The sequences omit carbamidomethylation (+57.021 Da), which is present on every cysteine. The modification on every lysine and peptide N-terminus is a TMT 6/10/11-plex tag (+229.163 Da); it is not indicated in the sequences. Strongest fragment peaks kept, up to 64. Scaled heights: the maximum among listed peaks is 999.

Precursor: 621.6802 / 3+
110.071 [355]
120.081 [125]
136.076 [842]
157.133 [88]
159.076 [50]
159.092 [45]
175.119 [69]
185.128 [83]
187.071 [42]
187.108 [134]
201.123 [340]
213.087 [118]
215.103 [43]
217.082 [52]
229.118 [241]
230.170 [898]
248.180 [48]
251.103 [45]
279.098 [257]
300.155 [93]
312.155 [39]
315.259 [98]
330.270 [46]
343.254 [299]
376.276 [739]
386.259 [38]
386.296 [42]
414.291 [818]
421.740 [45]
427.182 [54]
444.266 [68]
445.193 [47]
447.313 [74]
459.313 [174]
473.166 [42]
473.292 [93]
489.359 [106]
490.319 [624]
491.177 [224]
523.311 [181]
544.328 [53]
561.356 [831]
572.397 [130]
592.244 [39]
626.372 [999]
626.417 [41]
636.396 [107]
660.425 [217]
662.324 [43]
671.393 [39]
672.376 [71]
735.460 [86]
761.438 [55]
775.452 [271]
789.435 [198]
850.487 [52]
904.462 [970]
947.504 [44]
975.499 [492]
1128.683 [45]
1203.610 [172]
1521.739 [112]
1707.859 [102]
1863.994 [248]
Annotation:
- y1+, 376.28
- y2+, 490.32
- y3+, 561.36
- y4+, 660.43
- y5+, 775.45
- b1+, 343.25
- b2+, 414.29
- b4+, 626.37
- b5+, 789.44
- b6+, 904.46
- b7+, 975.50
- b9+, 1203.61
- y2-NH3+, 473.29
- y3-NH3+, 544.33
- a1+, 315.26
- a2+, 386.30
- a5+, 761.44
- a7+, 947.50
- int. AL-CO, 157.13
- int. DA-CO, 159.08
- int. AL, 185.13
- int. DA, 187.07
- int. DV-CO, 187.11
- int. LD-CO, 201.12
- int. PD, 213.09
- int. DV, 215.10
- int. LD, 229.12
- int. DY-CO, 251.10
- int. DY, 279.10
- int. DAL, 300.16
- int. PDYD, 491.18
- immonium Y, 136.08
- tag ion, 230.17
Assignment: LAPDYDALDVANK
Confidence: almost certain
Next best: nothing close
Mods: only the fixed ones; Elemental formula: C78[13C]8H137N17[15N]2O26; Calculated monoisotopic mass: 1862.0191 Da; Share of listed intensity explained: 79%; Bond coverage: 11 of 12; Species: Homo sapiens; Observed mass: 1862.019 Da; Residues the ladder does not order: P3-D4

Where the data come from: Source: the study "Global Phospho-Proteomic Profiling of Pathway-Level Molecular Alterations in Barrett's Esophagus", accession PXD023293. Sample from Homo sapiens. Sample details: material: esophageal biopsy; multiplexed: Barrett's esophagus, paired adjacent normal and non-Barrett's control biopsies. The digest was prepared with trypsin. The data come from Q Exactive HF-X. Processing: isotope clusters collapsed and converted to charge 1; other peaks left as measured.